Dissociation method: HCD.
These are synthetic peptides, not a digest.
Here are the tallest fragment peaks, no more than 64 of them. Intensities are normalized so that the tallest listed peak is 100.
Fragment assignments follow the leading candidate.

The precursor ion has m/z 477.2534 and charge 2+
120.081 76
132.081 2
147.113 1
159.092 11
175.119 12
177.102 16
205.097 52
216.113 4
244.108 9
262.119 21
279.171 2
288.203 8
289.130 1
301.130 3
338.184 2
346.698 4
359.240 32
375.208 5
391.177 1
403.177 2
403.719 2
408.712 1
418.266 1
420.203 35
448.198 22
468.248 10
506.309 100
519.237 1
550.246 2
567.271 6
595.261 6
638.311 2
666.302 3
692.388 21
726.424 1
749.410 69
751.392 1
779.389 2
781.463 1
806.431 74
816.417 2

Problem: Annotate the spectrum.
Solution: 120.081 is immonium F | 159.092 is immonium W | 175.119 is y(1) | 177.102 is a(2) | 205.097 is b(2) | 244.108 is b(3)-H2O | 262.119 is b(3) | 288.203 is y(2) | 301.130 is GGW internal | 338.184 is y(5)-NH3²⁺ | 346.698 is y(5)²⁺ | 359.240 is y(3) | 375.208 is y(6)²⁺ | 391.177 is GWF internal | 403.719 is y(7)²⁺ | 420.203 is a(4) | 448.198 is b(4) | 468.248 is prec-H2O²⁺ | 506.309 is y(4) | 567.271 is a(5) | 595.261 is b(5) | 638.311 is a(6) | 666.302 is b(6) | 692.388 is y(5) | 749.410 is y(6) | 751.392 is a(7) | 779.389 is b(7) | 806.431 is y(7)

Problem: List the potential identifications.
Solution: FGGWFAIR [0.99]

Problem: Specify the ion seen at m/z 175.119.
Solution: Peak at m/z 175.119, assigned y(1): the last residue (R), charge 1+.